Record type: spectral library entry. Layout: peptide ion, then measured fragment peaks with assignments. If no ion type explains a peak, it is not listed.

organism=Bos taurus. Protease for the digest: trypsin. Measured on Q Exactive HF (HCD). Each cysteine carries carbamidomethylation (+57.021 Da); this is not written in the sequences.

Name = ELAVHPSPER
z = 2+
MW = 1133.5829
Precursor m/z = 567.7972
m/z  intensity (%)  label
110.071  33  immonium H
112.087  3  immonium R-NH3
129.114  3  immonium R
158.092  4  y1-NH3
175.119  31  y1
215.138  17  a2
225.126  2  b2-H2O
235.121  3  HP internal
243.134  15  b2
293.152  2  y5 2+
296.162  7  b3-H2O
308.171  4  AVH internal
314.171  16  b3
352.676  4  y6-H2O 2+
361.682  20  y6 2+
384.187  4  y3-NH3
401.212  4  y3
446.739  5  y8 2+
488.243  6  y4
522.303  5  a5
532.287  3  b5-H2O
550.303  12  b5
558.791  15  parent-H2O 2+
585.297  100  y5
722.355  40  y6
821.426  9  y7
960.477  3  b9
Assignment confidence: 99%

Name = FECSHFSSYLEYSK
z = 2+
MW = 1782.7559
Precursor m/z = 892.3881
m/z  intensity (%)  label
110.072  68  immonium H
120.081  44  immonium F
129.102  53  y1-H2O
130.086  18  y1-NH3
133.043  14  immonium C(cam)
136.076  81  immonium Y
147.113  37  y1
216.136  27  y2-H2O
223.111  14  SY-CO internal
234.145  100  y2
249.126  31  a2
251.104  13  SY internal
277.120  43  b2
285.137  14  HF internal
397.210  89  y3
437.151  22  b3
508.239  21  y4-H2O
526.252  46  y4
630.805  17  y10 2+
633.250  40  a5
639.333  18  y5
643.232  16  b5-H2O
661.241  28  b5
754.338  39  y12 2+
780.321  29  a6
802.407  15  y6
808.319  45  b6
889.443  25  y7
895.351  17  b7
964.358  15  b8-H2O
976.451  74  y8
1123.525  78  y9
1127.450  35  b9-H2O
1145.461  47  b9
1258.530  32  b10
1260.605  26  y10
1347.628  20  y11
1387.549  70  b11
1550.661  18  b12
Assignment confidence: 99%

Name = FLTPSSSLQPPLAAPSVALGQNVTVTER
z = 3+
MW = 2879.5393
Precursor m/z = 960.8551
m/z  intensity (%)  label
120.080  5  immonium F
167.081  11  PS-H2O internal
169.097  8  AP internal
175.119  19  y1
185.092  11  PS internal
185.128  5  LA internal
233.165  10  a2
261.160  14  b2
266.151  14  PSV-H2O internal
282.182  5  PLA internal
284.162  11  PSV internal
308.196  13  PPL internal
355.199  15  APSV internal
362.209  9  b3
379.233  23  PPLA internal
405.208  26  y3
450.271  32  PPLAA internal
504.278  9  y4
600.297  28  PSSSLQ internal
605.324  23  y5
704.393  11  y6
735.902  8  y14 2+
815.427  8  b8-H2O
818.435  20  y7
833.437  8  b8
929.473  5  y8-NH3
943.492  24  b9-H2O
946.492  20  y8
952.009  7  y19-NH3 2+
986.498  9  y9-NH3
1003.514  100  y9
1116.596  42  y10
1187.635  38  y11
1286.697  8  y12
1339.715  8  b13
1373.732  7  y13
1410.764  15  b14
1470.789  52  y14
1541.821  7  y15
1612.877  5  y16
Assignment confidence: 99%

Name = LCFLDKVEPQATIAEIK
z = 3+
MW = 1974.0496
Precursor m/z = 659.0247
m/z  intensity (%)  label
120.081  53  immonium F
129.103  50  y1-H2O
130.085  19  y1-NH3
147.113  58  y1
246.127  36  a2
260.197  67  y2
274.122  100  b2
297.155  21  PQA internal
421.185  28  b3
460.278  33  y4
485.786  28  y9 2+
573.358  21  y5
674.405  34  y6
745.449  47  y7
851.476  22  y15 2+
856.461  20  y8-NH3
873.508  16  y8
876.471  24  b7
931.498  16  y16 2+
970.556  82  y9
987.510  14  b8-H2O
1005.515  21  b8
1081.572  15  y10-H2O
1099.590  41  y10
1198.677  24  y11
Assignment confidence: 99%